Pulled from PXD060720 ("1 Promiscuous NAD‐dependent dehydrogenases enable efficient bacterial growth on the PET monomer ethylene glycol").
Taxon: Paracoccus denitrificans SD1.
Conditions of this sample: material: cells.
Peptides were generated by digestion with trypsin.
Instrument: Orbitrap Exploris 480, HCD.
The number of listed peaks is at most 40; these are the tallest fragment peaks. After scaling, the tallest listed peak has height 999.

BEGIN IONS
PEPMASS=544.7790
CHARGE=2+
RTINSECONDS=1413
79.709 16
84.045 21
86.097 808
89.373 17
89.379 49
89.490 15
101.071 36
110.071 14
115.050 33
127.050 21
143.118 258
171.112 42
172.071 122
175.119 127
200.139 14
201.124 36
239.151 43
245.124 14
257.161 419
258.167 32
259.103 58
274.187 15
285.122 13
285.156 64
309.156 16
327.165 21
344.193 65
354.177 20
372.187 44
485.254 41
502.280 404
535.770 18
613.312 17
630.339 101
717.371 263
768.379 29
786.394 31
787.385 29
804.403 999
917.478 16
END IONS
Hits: {"GGGISSQPMVR": 0.99}
Calculated mass: 1087.5444 Da
Error: -0.9 ppm
Explained intensity: 91%
Cleavages seen: 8 of 10
From protein: DUF1190 domain-containing protein (Pden_1246, A1B1F7)
Species: Paracoccus denitrificans
Neutral mass: 1087.543 Da
Order not fixed by the main ion series: P8-M9
Explained peaks:
y7	804.403
imm. L/I	86.097
y2-17	257.161
y4	502.280
y6	717.371
int GI-28	143.118
y1	175.119
b3	172.071
y5	630.339
a5	344.193
b4	285.156
b5	372.187
int GI	171.112
y4-17	485.254
int IS	201.124
imm. Q	101.071
b2	115.050
y7-18	786.394
imm. Q-17	84.045
b5-18	354.177
prec-18^2	535.770
y5-17	613.312
y8	917.478
y2	274.187